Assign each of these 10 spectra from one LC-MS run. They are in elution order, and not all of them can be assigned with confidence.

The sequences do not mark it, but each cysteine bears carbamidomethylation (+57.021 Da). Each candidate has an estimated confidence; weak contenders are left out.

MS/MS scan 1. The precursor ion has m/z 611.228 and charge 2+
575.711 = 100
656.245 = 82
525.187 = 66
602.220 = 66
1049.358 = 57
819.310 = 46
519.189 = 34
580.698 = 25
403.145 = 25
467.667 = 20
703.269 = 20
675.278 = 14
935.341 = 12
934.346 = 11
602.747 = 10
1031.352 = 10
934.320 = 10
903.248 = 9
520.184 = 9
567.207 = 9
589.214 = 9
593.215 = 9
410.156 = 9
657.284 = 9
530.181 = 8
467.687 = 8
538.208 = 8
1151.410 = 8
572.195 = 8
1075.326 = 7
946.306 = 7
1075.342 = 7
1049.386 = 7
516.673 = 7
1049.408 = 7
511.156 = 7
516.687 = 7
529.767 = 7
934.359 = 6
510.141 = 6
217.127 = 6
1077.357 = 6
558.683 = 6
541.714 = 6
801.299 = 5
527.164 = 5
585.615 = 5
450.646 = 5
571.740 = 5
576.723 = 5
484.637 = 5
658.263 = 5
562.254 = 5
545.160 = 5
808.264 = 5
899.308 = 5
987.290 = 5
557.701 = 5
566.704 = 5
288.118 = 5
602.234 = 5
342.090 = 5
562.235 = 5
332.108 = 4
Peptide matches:
1. ATDDYHY[Phospho]EK | secure
Labelled peaks: 288.12 (b3+) | 332.11 (TDD internal) | 403.15 (b4+) | 410.16 (y5++) | 467.67 (y6++) | 510.14 (HY[Phospho]E internal) | 516.67 (y7-NH3++) | 519.19 (y3+) | 525.19 (y7++) | 562.24 (precursor-H3PO4++) | 566.70 (y8-H2O++) | 575.71 (y8++) | 602.22 (precursor-H2O++) | 656.25 (y4+) | 675.28 (a6+) | 703.27 (b6+) | 801.30 (y5-H2O+) | 819.31 (y5+) | 934.35 (y6+) | 935.34 (y6+ isotope) | 946.31 (b7+) | 1031.35 (y7-H2O+) | 1049.36 (y7+) | 1075.34 (b8+)

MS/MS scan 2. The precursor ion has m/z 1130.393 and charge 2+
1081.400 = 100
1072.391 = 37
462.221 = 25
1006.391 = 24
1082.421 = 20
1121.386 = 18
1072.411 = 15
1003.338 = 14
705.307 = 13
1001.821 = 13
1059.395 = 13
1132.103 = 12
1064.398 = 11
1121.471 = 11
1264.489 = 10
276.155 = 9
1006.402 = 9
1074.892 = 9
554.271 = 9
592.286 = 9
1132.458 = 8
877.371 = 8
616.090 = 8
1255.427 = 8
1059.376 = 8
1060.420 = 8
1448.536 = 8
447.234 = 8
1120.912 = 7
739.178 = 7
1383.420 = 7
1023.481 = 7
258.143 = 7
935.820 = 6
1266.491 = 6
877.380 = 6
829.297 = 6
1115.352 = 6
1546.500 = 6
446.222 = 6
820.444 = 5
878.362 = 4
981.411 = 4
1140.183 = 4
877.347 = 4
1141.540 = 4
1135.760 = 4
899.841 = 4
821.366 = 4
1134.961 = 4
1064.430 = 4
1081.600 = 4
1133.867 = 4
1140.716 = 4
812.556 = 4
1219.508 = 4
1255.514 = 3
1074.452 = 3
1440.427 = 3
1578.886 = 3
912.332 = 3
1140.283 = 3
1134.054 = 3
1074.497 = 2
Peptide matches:
1. TGVTSTS[Phospho]DS[Phospho]EEEGDDQEGEK | outside chance
2. TGVTST[Phospho]SDS[Phospho]EEEGDDQEGEK | outside chance
3. TGVTS[Phospho]TSDS[Phospho]EEEGDDQEGEK | outside chance
4. TGVT[Phospho]STSDS[Phospho]EEEGDDQEGEK | outside chance
The fragments leave the site open.
Labelled peaks under the best match: 258.14 (b3+) | 276.16 (y2+) | 446.22 (b5+) | 462.22 (y4+) | 705.31 (y6+) | 829.30 (b8+) | 877.35 (y8+) | 1001.82 (y17++) | 1006.39 (y9+) | 1081.40 (precursor-H3PO4++) | 1121.39 (precursor-H2O++) | 1264.49 (y11+) | 1383.42 (b12+) | 1440.43 (b13+) | 1448.54 (y13-H3PO4+) | 1546.50 (y13+)

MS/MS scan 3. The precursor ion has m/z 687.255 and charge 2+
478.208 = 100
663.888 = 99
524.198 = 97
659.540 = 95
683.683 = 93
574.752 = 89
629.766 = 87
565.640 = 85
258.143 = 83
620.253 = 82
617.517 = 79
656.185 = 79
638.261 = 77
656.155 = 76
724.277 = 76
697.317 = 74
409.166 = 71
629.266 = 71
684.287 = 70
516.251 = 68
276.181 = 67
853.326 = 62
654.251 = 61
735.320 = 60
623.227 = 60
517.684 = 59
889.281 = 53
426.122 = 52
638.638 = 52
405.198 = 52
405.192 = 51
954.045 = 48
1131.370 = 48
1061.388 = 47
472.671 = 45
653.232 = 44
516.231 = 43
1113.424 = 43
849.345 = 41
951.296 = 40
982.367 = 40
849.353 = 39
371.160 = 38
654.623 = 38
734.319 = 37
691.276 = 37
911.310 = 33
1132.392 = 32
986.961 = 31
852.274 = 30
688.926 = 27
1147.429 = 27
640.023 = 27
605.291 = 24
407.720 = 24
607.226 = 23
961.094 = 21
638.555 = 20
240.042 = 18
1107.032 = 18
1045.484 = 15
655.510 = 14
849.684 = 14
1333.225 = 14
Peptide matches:
1. EIS[Phospho]DDEAEEEK | probable
Labelled peaks: 258.14 (y2-H2O+) | 405.20 (y3+) | 516.23 (y4-H2O+) | 638.26 (precursor-H3PO4++) | 734.32 (y6+) | 849.35 (y7+) | 951.30 (b8-H2O+) | 1131.37 (y9+)

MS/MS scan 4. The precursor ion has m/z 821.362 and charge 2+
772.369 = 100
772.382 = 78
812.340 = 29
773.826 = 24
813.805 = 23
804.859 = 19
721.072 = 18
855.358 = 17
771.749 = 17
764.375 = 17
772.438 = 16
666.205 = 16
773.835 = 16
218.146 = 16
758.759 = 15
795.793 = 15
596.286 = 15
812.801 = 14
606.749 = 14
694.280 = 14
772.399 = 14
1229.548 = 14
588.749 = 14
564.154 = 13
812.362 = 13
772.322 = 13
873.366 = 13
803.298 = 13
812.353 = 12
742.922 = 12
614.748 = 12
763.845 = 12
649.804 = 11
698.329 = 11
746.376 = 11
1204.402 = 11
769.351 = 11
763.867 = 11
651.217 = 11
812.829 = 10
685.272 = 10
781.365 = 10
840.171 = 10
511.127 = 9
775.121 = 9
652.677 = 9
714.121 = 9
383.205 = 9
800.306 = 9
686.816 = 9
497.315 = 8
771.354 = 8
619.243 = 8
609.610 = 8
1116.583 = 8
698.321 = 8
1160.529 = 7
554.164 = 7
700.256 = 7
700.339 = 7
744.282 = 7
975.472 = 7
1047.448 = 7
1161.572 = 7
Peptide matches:
1. RPEPSSDYDLS[Phospho]PAK | probable
Labelled peaks: 218.15 (y2+) | 383.21 (b3+) | 497.32 (y5-H3PO4+) | 769.35 (b7+) | 772.37 (precursor-H3PO4++) | 812.35 (precursor-H2O++) | 855.36 (y7-H2O+) | 873.37 (y7+) | 1047.45 (b9+) | 1160.53 (b10+) | 1229.55 (b11-H3PO4+)

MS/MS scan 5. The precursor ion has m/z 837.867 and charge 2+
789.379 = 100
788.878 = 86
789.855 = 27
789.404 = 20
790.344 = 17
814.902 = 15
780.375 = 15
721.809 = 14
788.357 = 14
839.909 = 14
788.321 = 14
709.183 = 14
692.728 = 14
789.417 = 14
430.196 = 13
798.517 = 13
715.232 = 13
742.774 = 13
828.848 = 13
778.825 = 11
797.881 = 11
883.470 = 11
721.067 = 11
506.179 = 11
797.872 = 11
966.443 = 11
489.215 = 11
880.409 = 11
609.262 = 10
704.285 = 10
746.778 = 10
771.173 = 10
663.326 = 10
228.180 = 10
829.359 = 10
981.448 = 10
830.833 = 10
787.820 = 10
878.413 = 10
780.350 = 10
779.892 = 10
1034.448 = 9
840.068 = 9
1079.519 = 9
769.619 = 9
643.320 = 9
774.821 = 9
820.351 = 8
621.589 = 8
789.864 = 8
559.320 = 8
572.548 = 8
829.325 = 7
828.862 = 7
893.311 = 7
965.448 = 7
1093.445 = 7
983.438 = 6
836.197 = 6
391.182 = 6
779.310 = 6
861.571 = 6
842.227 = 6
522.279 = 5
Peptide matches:
1. RASS[Phospho]DLSIASSEEDK | uncertain
2. RAS[Phospho]SDLSIASSEEDK | outside chance
The fragments leave the site open.
Labelled peaks under the best match: 391.18 (y3+) | 779.31 (b7-H2O+) | 788.88 (precursor-H3PO4++) | 789.38 (precursor-H3PO4++ isotope) | 828.86 (precursor-H2O++) | 829.36 (precursor-NH3++) | 878.41 (y8+) | 883.47 (b9-H3PO4+) | 965.45 (y9+) | 981.45 (b9+)

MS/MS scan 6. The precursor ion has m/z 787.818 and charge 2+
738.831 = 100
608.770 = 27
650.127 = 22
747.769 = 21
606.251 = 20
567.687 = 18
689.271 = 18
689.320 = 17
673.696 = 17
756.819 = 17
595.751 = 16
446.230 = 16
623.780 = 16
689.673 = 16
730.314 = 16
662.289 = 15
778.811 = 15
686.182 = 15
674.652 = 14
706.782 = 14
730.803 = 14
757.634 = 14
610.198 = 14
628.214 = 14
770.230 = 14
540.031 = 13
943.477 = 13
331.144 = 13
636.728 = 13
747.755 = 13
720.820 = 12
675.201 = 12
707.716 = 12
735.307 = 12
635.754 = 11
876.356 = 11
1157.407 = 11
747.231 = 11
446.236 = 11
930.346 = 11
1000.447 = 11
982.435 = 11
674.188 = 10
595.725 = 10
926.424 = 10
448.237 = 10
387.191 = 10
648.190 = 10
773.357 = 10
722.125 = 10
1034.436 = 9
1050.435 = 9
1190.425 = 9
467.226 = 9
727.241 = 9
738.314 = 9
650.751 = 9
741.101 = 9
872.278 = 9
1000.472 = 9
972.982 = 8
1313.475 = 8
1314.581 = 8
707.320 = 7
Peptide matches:
1. YPS[Phospho]FGDASSHPSSR | uncertain
2. YPSFGDASS[Phospho]HPSSR | outside chance
3. YPSFGDAS[Phospho]SHPSSR | outside chance
The fragments leave the site open.
Labelled peaks under the best match: 446.24 (y4+) | 608.77 (y12-H3PO4++) | 738.83 (precursor-H3PO4++) | 747.23 (b6+) | 778.81 (precursor-H2O++) | 982.44 (y10-H2O+) | 1000.45 (y10+) | 1313.48 (b12+)

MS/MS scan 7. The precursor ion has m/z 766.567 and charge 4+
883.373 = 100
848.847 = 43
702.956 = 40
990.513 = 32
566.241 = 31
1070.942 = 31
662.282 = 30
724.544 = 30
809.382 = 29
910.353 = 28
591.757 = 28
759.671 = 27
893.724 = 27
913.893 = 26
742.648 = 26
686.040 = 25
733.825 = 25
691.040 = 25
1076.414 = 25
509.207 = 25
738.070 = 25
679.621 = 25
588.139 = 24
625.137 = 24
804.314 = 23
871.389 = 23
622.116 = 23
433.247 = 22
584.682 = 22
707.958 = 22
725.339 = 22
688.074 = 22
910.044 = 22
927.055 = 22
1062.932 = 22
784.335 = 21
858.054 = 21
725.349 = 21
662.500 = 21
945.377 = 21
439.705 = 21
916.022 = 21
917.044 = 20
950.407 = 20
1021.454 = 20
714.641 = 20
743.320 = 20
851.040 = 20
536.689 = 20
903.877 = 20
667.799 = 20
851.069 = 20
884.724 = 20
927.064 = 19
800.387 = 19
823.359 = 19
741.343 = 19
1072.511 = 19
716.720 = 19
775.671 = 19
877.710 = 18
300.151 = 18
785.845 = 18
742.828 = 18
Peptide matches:
1. VAEPGAEATSS[Phospho]TGEESGS[Phospho]EHPPAVPMHNK | outside chance
2. VAEPGAEATS[Phospho]STGEESGS[Phospho]EHPPAVPMHNK | outside chance
3. VAEPGAEATSS[Phospho]TGEES[Phospho]GSEHPPAVPMHNK | outside chance
4. VAEPGAEATS[Phospho]STGEES[Phospho]GSEHPPAVPMHNK | outside chance
The fragments leave the site open.
Labelled peaks under the best match: 300.15 (b3+) | 566.24 (y15+++) | 725.35 (b8+) | 784.34 (y14++) | 848.85 (y15++) | 990.51 (y9+)

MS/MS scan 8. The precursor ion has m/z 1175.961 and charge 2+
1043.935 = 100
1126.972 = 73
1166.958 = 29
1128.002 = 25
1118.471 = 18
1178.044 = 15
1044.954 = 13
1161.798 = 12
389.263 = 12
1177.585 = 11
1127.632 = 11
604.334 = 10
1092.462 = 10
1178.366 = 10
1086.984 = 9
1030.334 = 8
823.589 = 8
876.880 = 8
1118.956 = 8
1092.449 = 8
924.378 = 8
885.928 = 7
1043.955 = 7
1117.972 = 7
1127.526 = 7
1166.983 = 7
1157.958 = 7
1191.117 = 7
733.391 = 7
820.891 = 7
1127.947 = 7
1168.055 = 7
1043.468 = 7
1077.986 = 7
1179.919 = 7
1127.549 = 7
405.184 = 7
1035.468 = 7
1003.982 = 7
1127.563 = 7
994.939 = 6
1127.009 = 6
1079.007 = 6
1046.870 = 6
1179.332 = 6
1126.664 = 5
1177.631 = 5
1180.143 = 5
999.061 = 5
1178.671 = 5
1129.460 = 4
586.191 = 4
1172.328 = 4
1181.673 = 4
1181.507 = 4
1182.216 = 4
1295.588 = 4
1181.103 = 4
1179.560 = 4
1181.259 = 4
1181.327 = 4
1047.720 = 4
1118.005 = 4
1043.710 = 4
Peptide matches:
1. S[Phospho]PGYESESSRYES[Phospho]QNTELK | outside chance
2. S[Phospho]PGYESESS[Phospho]RYESQNTELK | outside chance
3. S[Phospho]PGYESES[Phospho]SRYESQNTELK | outside chance
4. S[Phospho]PGYES[Phospho]ESSRYESQNTELK | outside chance
The fragments leave the site open.
Labelled peaks under the best match: 604.33 (y5+) | 994.94 (y17-H3PO4++) | 1043.47 (y18-H3PO4++) | 1043.94 (y17++) | 1092.46 (y18++) | 1126.97 (precursor-H3PO4++) | 1166.96 (precursor-H2O++)

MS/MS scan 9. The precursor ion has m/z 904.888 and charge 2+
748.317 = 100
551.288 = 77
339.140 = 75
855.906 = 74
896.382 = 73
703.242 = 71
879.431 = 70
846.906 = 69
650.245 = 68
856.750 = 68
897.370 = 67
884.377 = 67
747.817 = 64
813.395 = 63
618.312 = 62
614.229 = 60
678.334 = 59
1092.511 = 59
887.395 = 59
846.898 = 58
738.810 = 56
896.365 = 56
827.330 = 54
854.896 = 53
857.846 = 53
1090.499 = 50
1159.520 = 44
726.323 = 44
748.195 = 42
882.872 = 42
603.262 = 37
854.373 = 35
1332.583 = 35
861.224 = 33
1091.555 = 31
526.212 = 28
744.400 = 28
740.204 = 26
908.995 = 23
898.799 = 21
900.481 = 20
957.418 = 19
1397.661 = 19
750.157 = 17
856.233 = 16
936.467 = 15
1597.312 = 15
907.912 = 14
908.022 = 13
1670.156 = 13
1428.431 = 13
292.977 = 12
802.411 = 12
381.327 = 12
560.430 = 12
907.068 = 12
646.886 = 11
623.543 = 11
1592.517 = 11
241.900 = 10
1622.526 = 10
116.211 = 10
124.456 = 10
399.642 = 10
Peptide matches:
1. NS[Phospho]LPASPAHQLSSS[Phospho]PR | outside chance
2. NSLPAS[Phospho]PAHQLSSS[Phospho]PR | outside chance
3. NS[Phospho]LPASPAHQLSS[Phospho]SPR | outside chance
4. NSLPAS[Phospho]PAHQLSS[Phospho]SPR | outside chance
The fragments leave the site open.
Labelled peaks under the best match: 526.21 (y4+) | 650.25 (b6+) | 726.32 (y6+) | 854.37 (y7+) | 855.91 (precursor-H3PO4++) | 896.38 (precursor-NH3++) | 1159.52 (y10+)

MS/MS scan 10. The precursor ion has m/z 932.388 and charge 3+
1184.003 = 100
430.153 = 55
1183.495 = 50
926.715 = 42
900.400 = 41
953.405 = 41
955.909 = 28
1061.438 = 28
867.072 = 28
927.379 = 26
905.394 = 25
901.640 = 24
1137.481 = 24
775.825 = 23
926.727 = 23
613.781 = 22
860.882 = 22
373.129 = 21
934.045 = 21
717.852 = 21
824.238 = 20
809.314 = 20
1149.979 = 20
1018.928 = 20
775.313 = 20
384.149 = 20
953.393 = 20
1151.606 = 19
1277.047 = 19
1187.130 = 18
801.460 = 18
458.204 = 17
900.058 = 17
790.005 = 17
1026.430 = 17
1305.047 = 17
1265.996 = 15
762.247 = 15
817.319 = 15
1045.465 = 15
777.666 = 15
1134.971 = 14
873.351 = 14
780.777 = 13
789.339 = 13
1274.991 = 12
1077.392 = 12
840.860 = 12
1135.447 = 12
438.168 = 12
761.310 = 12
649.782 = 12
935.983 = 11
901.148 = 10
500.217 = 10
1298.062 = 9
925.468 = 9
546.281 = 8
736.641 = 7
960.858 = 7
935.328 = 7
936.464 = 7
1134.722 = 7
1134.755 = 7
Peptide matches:
1. GEGDAPFSEPGTTSTQRPSS[Phospho]PETAT[Phospho]K | outside chance
2. GEGDAPFSEPGTTSTQRPSS[Phospho]PET[Phospho]ATK | outside chance
3. GEGDAPFSEPGTTSTQRPS[Phospho]S[Phospho]PETATK | outside chance
The fragments leave the site open.
Labelled peaks under the best match: 430.15 (b5+) | 500.22 (y4+) | 761.31 (b8+) | 775.31 (y13++) | 817.32 (y14-NH3++) | 926.72 (precursor-NH3+++) | 953.41 (y17++) | 1026.43 (b11-H2O+) | 1061.44 (y19++) | 1077.39 (y9+) | 1134.97 (y20++) | 1183.50 (y21++) | 1184.00 (y21++ isotope) | 1305.05 (y24++)

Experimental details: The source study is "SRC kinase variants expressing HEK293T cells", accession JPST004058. Sample origin: Homo sapiens. Sample details: strain: HEK293T; material: cell lysate; extract: TiO2 phosphopeptide enrichment. Proteolysis was carried out with trypsin.